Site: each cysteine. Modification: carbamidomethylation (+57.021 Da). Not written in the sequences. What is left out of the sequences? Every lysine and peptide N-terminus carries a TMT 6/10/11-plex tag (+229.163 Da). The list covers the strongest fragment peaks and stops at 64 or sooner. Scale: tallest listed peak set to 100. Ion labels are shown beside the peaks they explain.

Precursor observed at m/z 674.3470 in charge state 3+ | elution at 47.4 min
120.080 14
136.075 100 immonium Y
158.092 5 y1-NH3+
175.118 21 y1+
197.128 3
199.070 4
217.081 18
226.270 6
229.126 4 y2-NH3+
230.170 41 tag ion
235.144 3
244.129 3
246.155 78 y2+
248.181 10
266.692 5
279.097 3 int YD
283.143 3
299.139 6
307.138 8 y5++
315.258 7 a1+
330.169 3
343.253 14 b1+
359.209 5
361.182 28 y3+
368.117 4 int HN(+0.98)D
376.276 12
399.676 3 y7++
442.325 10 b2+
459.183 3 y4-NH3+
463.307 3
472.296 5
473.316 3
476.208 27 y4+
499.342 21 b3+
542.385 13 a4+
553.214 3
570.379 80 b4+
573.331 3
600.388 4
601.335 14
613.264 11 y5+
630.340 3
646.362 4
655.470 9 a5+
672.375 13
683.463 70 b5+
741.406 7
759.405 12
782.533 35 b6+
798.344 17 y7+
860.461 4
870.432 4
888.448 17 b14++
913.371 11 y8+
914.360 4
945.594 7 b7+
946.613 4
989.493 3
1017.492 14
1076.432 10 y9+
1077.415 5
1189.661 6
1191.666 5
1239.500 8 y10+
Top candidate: LVGAIVYYDGQHN(+0.98)DAR - confident
Matched intensity: 75%; Backbone bonds with an ion: 14 of 15; From protein: Glycerol-3-phosphate dehydrogenase, mitochondrial (GPD2, P43304); Protein positions: 212-227; Precursor neutral mass: 2020.019 Da; Order taken from the database: G10-Q11

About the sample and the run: Sample origin: Homo sapiens. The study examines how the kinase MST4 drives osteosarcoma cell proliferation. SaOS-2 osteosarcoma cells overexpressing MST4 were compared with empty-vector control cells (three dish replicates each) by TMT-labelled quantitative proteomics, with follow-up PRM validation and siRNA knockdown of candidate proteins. Recorded for this sample: strain: SaOS-2; material: osteosarcoma cells; tmt mix: MST4 overexpression and empty vector control, three replicates each. The protease used was trypsin. MS/MS on Orbitrap Fusion, fragmentation by HCD.